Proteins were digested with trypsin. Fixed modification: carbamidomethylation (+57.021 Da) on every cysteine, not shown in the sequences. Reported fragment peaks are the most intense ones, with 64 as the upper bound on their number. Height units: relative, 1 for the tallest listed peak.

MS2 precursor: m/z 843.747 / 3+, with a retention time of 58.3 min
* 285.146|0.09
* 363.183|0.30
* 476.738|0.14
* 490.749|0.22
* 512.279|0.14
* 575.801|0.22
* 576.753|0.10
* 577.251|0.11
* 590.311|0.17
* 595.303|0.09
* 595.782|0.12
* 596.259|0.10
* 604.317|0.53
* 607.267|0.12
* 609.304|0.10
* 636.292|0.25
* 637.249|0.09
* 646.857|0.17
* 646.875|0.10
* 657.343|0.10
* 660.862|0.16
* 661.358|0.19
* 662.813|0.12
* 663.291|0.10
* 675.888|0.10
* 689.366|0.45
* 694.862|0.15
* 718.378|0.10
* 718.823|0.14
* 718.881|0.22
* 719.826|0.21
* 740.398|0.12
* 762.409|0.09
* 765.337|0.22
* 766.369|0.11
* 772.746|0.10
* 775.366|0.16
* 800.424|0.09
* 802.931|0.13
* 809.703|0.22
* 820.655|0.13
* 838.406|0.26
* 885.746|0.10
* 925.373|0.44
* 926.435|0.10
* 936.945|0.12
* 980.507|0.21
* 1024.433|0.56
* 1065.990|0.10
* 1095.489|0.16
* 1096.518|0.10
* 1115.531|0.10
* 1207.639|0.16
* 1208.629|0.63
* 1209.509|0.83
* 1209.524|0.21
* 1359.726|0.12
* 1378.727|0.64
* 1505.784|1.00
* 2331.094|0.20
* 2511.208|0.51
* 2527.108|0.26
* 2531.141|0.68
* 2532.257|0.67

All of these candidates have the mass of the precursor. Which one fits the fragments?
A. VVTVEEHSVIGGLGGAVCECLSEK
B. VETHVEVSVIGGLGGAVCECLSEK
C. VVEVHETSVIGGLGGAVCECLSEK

Answer: A
The b and y ion matches total 24 for A, 19 for B and 20 for C.

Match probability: 99%
Peak assignments: [(363.183, "y3"), (636.292, "y5"), (765.337, "y6"), (925.373, "y7"), (1024.433, "y8"), (1095.489, "y9"), (576.753, "y10++"), (1209.524, "y11"), (718.823, "y14++"), (775.366, "y15++"), (936.945, "y18++"), (1065.990, "y20++"), (1115.531, "y21++"), (2331.094, "y22"), (657.343, "b6"), (980.507, "b9"), (490.749, "b9++"), (575.801, "b11++"), (1207.639, "b12"), (604.317, "b12++"), (660.862, "b13++"), (689.366, "b14++"), (1505.784, "b16"), (802.931, "b17++"), (596.259, "y11-H2O++"), (766.369, "y15-H2O++"), (595.303, "b12-H2O++"), (1359.726, "b14-H2O"), (577.251, "y10++ M+1"), (661.358, "b13++ M+1")]